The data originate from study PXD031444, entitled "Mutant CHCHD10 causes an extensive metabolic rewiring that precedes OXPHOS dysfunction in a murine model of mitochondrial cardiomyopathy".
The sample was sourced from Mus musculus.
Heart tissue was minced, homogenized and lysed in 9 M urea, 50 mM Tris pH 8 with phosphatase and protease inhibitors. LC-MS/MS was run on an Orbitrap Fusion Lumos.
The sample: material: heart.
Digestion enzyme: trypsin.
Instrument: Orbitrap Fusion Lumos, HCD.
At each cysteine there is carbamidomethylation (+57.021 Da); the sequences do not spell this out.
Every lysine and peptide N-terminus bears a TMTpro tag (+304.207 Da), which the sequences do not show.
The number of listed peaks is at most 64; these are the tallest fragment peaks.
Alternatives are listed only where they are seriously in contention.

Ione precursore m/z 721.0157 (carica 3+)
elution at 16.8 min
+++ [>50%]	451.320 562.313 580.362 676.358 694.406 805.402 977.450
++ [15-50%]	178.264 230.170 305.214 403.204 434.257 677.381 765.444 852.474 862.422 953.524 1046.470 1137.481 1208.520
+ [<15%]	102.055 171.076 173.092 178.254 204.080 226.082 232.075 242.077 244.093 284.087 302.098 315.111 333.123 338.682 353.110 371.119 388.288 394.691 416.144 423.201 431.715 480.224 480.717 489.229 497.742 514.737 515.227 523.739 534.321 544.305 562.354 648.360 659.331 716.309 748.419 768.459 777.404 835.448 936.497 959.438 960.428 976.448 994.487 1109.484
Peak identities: 451.320 y1, 580.362 y2, 694.406 y3, 765.444 y4, 852.474 y5, 953.524 y6, 434.257 b1, 562.313 b2, 676.358 b3, 805.402 b4, 862.422 b5, 977.450 b6, 1137.481 b7, 1208.520 b8, 562.354 y2-H2O, 677.381 y3-NH3, 748.419 y4-NH3, 835.448 y5-NH3, 936.497 y6-NH3, 544.305 b2-H2O, 659.331 b3-NH3, 959.438 b6-H2O, 960.428 b6-NH3, 534.321 a2, 648.360 a3, 777.404 a4, 1109.484 a7, 173.092 int. AT, 204.080 int. CA-CO, 226.082 int. NE-H2O, 232.075 int. CA, 244.093 int. NE, 284.087 int. EGD-H2O, 302.098 int. EGD, 315.111 int. CAT-H2O, 333.123 int. CAT, 416.144 int. NEGD, 102.055 immonium E, 305.214 tag ion
Rank 1: EQNEGDCATSANEK, probability 99%
Formula: C74[13C]14H143N21[15N]4O35S; Calculated monoisotopic mass: 2160.0250 Da; Precursor error: +0.1 ppm; Backbone bonds with an ion: 13 of 13; Order not fixed by the main ion series: none